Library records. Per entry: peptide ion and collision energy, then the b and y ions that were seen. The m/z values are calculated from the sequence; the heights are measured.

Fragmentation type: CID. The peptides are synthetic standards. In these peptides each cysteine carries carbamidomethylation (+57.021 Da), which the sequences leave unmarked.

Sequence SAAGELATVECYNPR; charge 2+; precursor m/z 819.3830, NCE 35
```
[272.172, 24] <y2>
[287.135, 1] <b4>
[386.215, 15] <y3>
[416.178, 3] <b5>
[469.213, 1] <y7++>
[529.262, 7] <b6>
[549.278, 14] <y4>
[555.256, 2] <y9++>
[600.299, 12] <b7>
[611.798, 2] <y10++>
[676.319, 1] <y11++>
[701.346, 10] <b8>
[704.830, 7] <y12++>
[709.309, 30] <y5>
[740.348, 9] <y13++>
[800.415, 22] <b9>
[838.351, 100] <y6>
[929.457, 9] <b10>
[937.420, 31] <y7>
[1038.467, 48] <y8>
[1089.488, 4] <b11>
[1109.504, 33] <y9>
[1222.589, 12] <y10>
[1252.551, 8] <b12>
[1351.631, 1] <y11>
[1366.594, 27] <b13>
[1408.653, 1] <y12>
[1463.647, 3] <b14>
[1479.690, 1] <y13>
```

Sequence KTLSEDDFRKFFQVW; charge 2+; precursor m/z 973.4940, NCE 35
```
[304.166, 1] <y2>
[343.234, 1] <b3>
[395.185, 1] <b7++>
[430.266, 1] <b4>
[432.224, 1] <y3>
[546.770, 1] <b9++>
[559.309, 2] <b5>
[579.293, 1] <y4>
[579.316, 1] <y8++>
[636.830, 1] <y9++>
[674.336, 9] <b6>
[684.351, 1] <b11++>
[694.343, 1] <y10++>
[726.361, 1] <y5>
[757.886, 5] <b12++>
[758.865, 1] <y11++>
[789.362, 15] <b7>
[802.381, 2] <y12++>
[821.915, 14] <b13++>
[854.456, 7] <y6>
[858.923, 9] <y13++>
[871.449, 100] <b14++>
[909.446, 17] <y14++>
[936.431, 2] <b8>
[1010.557, 3] <y7>
[1092.532, 5] <b9>
[1157.625, 19] <y8>
[1220.627, 6] <b10>
[1272.652, 12] <y9>
[1367.695, 5] <b11>
[1387.679, 5] <y10>
[1514.764, 5] <b12>
[1516.722, 3] <y11>
[1603.754, 3] <y12>
[1642.822, 1] <b13>
[1716.838, 1] <y13>
[1741.891, 1] <b14>
[1817.886, 1] <y14>
```

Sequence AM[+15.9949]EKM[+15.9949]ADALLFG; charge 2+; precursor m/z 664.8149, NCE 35
```
[219.080, 1] <b2>
[223.108, 7] <y2>
[336.192, 4] <y3>
[347.649, 1] <b6++>
[348.122, 1] <b3>
[405.162, 1] <b7++>
[440.681, 2] <b8++>
[449.276, 2] <y4>
[476.217, 2] <b4>
[491.257, 1] <y9++>
[497.223, 26] <b9++>
[520.313, 2] <y5>
[553.765, 85] <b10++>
[623.253, 2] <b5>
[627.299, 100] <b11++>
[629.296, 3] <y11++>
[635.340, 2] <y6>
[694.290, 2] <b6>
[706.377, 1] <y7>
[809.317, 3] <b7>
[853.412, 1] <y8>
[880.354, 7] <b8>
[981.507, 1] <y9>
[993.438, 19] <b9>
[1106.522, 24] <b10>
[1110.550, 1] <y10>
```

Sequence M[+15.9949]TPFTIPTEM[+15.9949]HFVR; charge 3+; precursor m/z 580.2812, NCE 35
```
[175.119, 1] <y1>
[211.132, 1] <y3++>
[249.090, 13] <b2>
[274.187, 3] <y2>
[279.661, 1] <y4++>
[346.143, 1] <b3>
[353.179, 2] <y5++>
[417.700, 1] <y6++>
[421.256, 1] <y3>
[468.224, 1] <y7++>
[493.212, 1] <b4>
[516.750, 12] <y8++>
[558.315, 5] <y4>
[573.292, 4] <y9++>
[594.259, 1] <b5>
[623.816, 4] <y10++>
[659.794, 1] <b11++>
[697.350, 7] <y11++>
[705.350, 2] <y5>
[707.343, 1] <b6>
[733.328, 1] <b12++>
[745.877, 100] <y12++>
[782.862, 1] <b13++>
[796.401, 1] <y13++>
[804.396, 1] <b7>
[834.393, 1] <y6>
[905.444, 1] <b8>
[935.440, 1] <y7>
[1032.493, 3] <y8>
[1034.486, 1] <b9>
[1145.577, 1] <y9>
[1181.522, 1] <b10>
[1246.625, 1] <y10>
```

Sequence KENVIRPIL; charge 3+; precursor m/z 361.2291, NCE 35
```
[132.102, 7] <y1>
[236.132, 1] <b4++>
[245.186, 2] <y2>
[258.145, 1] <b2>
[342.239, 10] <y3>
[355.750, 1] <y6++>
[370.724, 1] <b6++>
[372.188, 1] <b3>
[419.251, 13] <b7++>
[471.256, 1] <b4>
[475.793, 100] <b8++>
[498.340, 1] <y4>
[584.340, 1] <b5>
[611.424, 1] <y5>
[710.492, 1] <y6>
[824.535, 1] <y7>
[837.494, 1] <b7>
```

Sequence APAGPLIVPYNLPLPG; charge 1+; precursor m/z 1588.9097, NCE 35
```
[496.313, 1] <y5>
[507.293, 2] <b6>
[610.356, 1] <y6>
[620.377, 9] <b7>
[719.445, 34] <b8>
[773.419, 1] <y7>
[816.498, 2] <b9>
[870.472, 63] <y8>
[969.540, 16] <y9>
[979.561, 7] <b10>
[1082.625, 2] <y10>
[1093.604, 15] <b11>
[1206.688, 100] <b12>
[1292.761, 4] <y12>
[1303.741, 2] <b13>
[1349.783, 12] <y13>
[1416.825, 61] <b14>
[1420.820, 7] <y14>
[1513.878, 4] <b15>
[1517.873, 4] <y15>
```

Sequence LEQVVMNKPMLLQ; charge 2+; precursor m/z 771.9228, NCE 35
```
[243.134, 6] <b2>
[260.160, 21] <y2>
[365.220, 1] <y6++>
[371.193, 22] <b3>
[373.245, 10] <y3>
[422.241, 1] <y7++>
[470.261, 29] <b4>
[487.762, 1] <y8++>
[504.285, 1] <y4>
[520.284, 1] <b9++>
[537.296, 1] <y9++>
[569.329, 60] <b5>
[601.338, 61] <y5>
[642.346, 40] <b11++>
[650.859, 24] <y11++>
[698.888, 78] <b12++>
[700.370, 47] <b6>
[715.381, 14] <y12++>
[729.433, 29] <y6>
[814.413, 27] <b7>
[843.476, 54] <y7>
[942.508, 30] <b8>
[974.516, 100] <y8>
[1039.560, 1] <b9>
[1073.585, 51] <y9>
[1170.601, 18] <b10>
[1172.653, 14] <y10>
[1283.685, 67] <b11>
[1300.712, 2] <y11>
[1396.769, 72] <b12>
```